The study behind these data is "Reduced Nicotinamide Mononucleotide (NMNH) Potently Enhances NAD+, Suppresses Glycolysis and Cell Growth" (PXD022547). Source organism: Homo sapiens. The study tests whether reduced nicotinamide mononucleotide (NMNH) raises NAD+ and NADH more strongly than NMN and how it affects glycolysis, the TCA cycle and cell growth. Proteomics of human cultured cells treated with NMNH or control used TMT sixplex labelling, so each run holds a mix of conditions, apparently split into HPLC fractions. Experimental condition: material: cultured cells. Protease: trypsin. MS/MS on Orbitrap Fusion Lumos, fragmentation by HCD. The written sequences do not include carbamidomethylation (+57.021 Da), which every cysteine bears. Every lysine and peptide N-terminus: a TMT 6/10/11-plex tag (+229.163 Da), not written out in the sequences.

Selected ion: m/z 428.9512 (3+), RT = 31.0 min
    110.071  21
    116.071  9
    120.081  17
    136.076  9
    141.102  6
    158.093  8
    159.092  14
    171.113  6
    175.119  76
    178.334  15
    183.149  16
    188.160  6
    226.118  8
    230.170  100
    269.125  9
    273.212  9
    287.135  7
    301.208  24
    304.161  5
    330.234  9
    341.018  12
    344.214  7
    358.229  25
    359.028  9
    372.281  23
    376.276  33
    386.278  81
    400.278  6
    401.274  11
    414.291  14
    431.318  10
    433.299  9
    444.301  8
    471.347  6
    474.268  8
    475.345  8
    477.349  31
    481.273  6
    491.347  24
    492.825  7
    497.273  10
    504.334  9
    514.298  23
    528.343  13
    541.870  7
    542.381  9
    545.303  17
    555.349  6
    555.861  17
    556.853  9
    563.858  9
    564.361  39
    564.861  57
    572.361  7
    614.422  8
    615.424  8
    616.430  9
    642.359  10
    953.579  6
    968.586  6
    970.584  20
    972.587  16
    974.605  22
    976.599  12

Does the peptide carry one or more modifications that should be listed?
Modifications to report: none.

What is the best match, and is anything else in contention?
ALKPIER
Probability correct: 0.98

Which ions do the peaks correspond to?
175.119 is y1, 304.161 is y2, 514.298 is y4, 492.825 is y6²⁺, 301.208 is b1, 414.291 is b2, 386.278 is b3²⁺, 491.347 is b5²⁺, 158.093 is y1-NH3, 287.135 is y2-NH3, 497.273 is y4-NH3, 273.212 is a1, 230.170 is intact tag

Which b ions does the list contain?
b1, b2, b3 and b5.

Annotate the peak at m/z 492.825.
At m/z 492.825 the ion is y6²⁺, which denotes the last 6 residues (LKPIER), charge 2+.

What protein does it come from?
Nuclear receptor coactivator 7 (NCOA7, Q8NI08), residues 199 to 205.

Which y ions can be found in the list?
y1, y2, y4 and y6.